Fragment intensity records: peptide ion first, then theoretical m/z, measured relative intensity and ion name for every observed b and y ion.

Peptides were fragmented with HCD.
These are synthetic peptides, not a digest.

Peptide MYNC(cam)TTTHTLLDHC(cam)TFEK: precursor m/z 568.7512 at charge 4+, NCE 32
- 852.406:999 y14++
- 932.422:639 y15++
- 801.883:529 y13++
- 684.302:470 y5
- 821.361:450 y6
- 147.113:390 y1
- 751.359:390 y12++
- 700.835:380 y11++
- 936.388:380 y7
- 621.950:350 y15+++
- 1049.472:350 y8
- 295.111:340 b2
- 989.443:340 y16++
- 411.184:300 y6++
- 659.965:290 y16+++
- 632.306:250 y10++
- 524.271:240 y4
- 1263.604:210 y10
- 714.319:200 y17+++
- 1162.556:180 y9
- 276.155:170 y2
- 423.224:160 y3
- 525.240:120 y8++
- 409.154:110 b3
- 468.698:110 y7++
- 568.607:100 y14+++
- 581.782:80 y9++
- 612.263:80 b10++
- 501.242:70 y12+++
- 925.387:70 b15++
- 467.559:50 y11+++
- 534.924:50 y13+++
- 1400.663:30 y11

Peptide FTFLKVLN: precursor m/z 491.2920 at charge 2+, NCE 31
- 733.461:999 y6
- 249.123:943 b2
- 586.392:763 y5
- 133.061:752 y1
- 473.308:494 y4
- 834.508:427 y7
- 736.439:258 b6
- 849.523:168 b7
- 246.145:135 y2
- 367.234:135 y6++
- 396.192:123 b3

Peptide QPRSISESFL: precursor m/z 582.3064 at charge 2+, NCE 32
- 885.442:999 b8
- 798.410:470 b7
- 279.170:460 y2
- 132.102:290 y1
- 1032.511:260 b9
- 782.393:90 y7
- 669.368:80 b6
- 516.759:70 b9++
- 443.225:50 b8++
- 366.202:30 y3
- 469.252:30 b4
- 1035.547:30 y9
- 399.709:20 b7++
- 938.494:20 y8

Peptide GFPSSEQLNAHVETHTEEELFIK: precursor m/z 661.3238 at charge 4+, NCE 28
- 813.399:999 y21+++
- 781.048:519 y20+++
- 752.038:360 y19+++
- 147.113:280 y1
- 205.097:220 b2
- 623.819:180 y10++
- 898.944:170 y15++
- 260.197:140 y2
- 806.404:140 y13++
- 737.875:130 y12++
- 955.486:130 y16++
- 1008.525:130 y8
- 778.435:110 y6
- 907.477:110 y7
- 841.923:100 y14++
- 407.265:80 y3
- 688.341:80 y11++
- 723.027:80 y18+++
- 537.939:70 y13+++
- 1019.516:70 y17++
- 520.349:60 y4
- 637.327:60 y16+++
- 1127.553:60 y19++
- 1171.069:60 y20++
- 504.766:50 y8++
- 561.618:50 y14+++
- 573.295:40 y9++
- 599.632:40 y15+++
- 680.013:40 y17+++
- 634.307:30 b12++
- 649.392:30 y5
- 1084.037:30 y18++
- 1145.584:30 y9
- 1246.631:30 y10
- 1375.674:30 y11
- 302.150:20 b3
- 708.315:20 b19+++
- 749.352:20 b14++
- 1474.742:20 y12

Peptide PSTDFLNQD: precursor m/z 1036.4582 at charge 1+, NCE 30
- 401.167:999 b4
- 548.235:879 b5
- 661.319:480 b6
- 775.362:280 b7
- 903.421:190 b8
- 262.103:150 y2

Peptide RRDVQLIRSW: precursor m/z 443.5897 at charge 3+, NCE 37
- 214.622:999 b3++
- 561.314:539 y4
- 674.398:470 y5
- 205.097:430 y1
- 384.727:410 b6++
- 328.185:250 b5++
- 901.525:250 y7
- 448.230:220 y3
- 157.108:180 b2++
- 292.129:180 y2
- 441.269:180 b7++
- 527.305:180 b4
- 802.457:100 y6
- 264.156:60 b4++

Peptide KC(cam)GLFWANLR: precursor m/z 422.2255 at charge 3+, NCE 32
- 473.283:999 y4
- 402.246:390 y3
- 659.362:320 y5
- 175.119:240 y1
- 606.307:230 b5
- 459.238:190 b4
- 288.203:90 y2
- 289.133:50 b2
- 346.154:30 b3
- 792.386:30 b6
- 330.185:10 y5++
- 806.431:10 y6

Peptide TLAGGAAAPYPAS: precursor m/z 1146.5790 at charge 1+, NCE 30
- 274.140:999 y3
- 534.256:350 y5
- 542.293:150 b7
- 605.293:120 y6
- 437.203:100 y4
- 613.330:100 b8
- 471.256:60 b6
- 873.446:30 b10
- 343.198:20 b4
- 710.383:20 b9
- 215.139:10 b2
- 286.176:10 b3

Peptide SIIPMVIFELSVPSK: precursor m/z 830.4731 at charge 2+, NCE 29
- 1346.739:999 y12
- 201.123:809 b2
- 331.198:719 y3
- 673.873:669 y12++
- 906.493:470 y8
- 1019.577:420 y9
- 1118.646:350 y10
- 759.425:180 y7
- 314.207:170 b3
- 730.415:170 y13++
- 430.266:150 y4
- 517.298:130 y5
- 1249.686:130 y11
- 630.382:110 y6
- 147.113:80 y1
- 1459.823:50 y13
- 641.369:30 b6
- 234.145:20 y2
- 411.260:20 b4
- 542.301:20 b5
- 1329.749:20 b12